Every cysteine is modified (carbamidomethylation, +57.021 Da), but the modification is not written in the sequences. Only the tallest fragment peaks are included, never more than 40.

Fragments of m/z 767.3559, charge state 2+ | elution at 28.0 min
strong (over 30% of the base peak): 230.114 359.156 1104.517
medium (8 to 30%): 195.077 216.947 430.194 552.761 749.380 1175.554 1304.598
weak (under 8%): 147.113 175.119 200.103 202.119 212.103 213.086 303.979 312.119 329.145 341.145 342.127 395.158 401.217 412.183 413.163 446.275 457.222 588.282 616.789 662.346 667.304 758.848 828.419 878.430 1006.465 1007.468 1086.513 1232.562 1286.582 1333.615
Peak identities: {"y1": 175.119, "a2": 202.119, "b2-H2O": 212.103, "b2-NH3": 213.086, "b2": 230.114, "int(QEA)": 329.145, "b3-H2O": 341.145, "b3-NH3": 342.127, "b3": 359.156, "b4-H2O": 412.183, "b4-NH3": 413.163, "b4": 430.194, "y4": 446.275, "y10++": 552.761, "y11++": 588.282, "y6": 662.346, "y7": 749.380, "precursor-NH3++": 758.848, "y8": 878.430, "y9": 1007.468, "y10-H2O": 1086.513, "y10": 1104.517, "y11": 1175.554, "y12-H2O": 1286.582, "y12": 1304.598}
Peptide matches:
#1 TQEAPEESSESALR [high, 99%]
Modified residues: none | Cleavages seen: 9 of 13 | From protein: Tyrosine-protein phosphatase non-receptor type (PTPN2, A0AAA9TAZ9) | Residues: 338-351 | Taxon: Bos taurus | Measured neutral mass: 1532.697 Da

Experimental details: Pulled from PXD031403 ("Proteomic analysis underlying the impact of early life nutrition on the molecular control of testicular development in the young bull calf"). Taxonomy: Bos taurus. Sample details: material: testes parenchyma. Peptides were generated by digestion with trypsin. Mass spectrometer Q Exactive, fragmentation HCD.